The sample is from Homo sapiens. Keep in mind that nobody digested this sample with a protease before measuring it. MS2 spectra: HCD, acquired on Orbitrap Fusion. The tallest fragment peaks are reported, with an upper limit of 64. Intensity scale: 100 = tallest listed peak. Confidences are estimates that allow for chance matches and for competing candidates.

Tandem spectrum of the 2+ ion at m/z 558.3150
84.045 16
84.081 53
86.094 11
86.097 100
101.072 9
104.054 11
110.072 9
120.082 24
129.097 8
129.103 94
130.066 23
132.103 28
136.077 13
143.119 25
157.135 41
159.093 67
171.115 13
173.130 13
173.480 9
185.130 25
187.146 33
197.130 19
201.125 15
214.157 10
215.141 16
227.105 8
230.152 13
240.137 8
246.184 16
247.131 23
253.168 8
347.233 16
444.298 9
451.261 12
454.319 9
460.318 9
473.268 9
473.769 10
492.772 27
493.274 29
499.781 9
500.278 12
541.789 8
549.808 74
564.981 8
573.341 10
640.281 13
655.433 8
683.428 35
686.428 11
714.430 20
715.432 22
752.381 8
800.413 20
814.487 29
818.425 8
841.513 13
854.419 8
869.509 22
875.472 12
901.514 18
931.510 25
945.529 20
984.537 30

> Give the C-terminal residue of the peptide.
L/I = leucine or isoleucine.

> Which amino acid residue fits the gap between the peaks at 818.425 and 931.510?
Observed difference: 113.085. Matching residue: leucine or isoleucine (L/I). Residue mass: 113.084.

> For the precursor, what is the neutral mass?
That works out to 1114.615 Da: (m/z − 1.00728) × 2.

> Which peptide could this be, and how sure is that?
ALLRTQWDL [0.99]

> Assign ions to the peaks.
84.045 = imm(Q-NH3), 86.097 = imm(L/I), 101.072 = imm(Q), 132.103 = y1, 157.135 = a2, 159.093 = imm(W), 185.130 = b2, 247.131 = y2, 454.319 = b4, 492.772 = b8++, 493.274 = b8++ 13C, 549.808 = prec-NH3++, 655.433 = a6, 683.428 = b6, 800.413 = y6-H2O, 818.425 = y6, 841.513 = a7, 869.509 = b7, 931.510 = y7, 984.537 = b8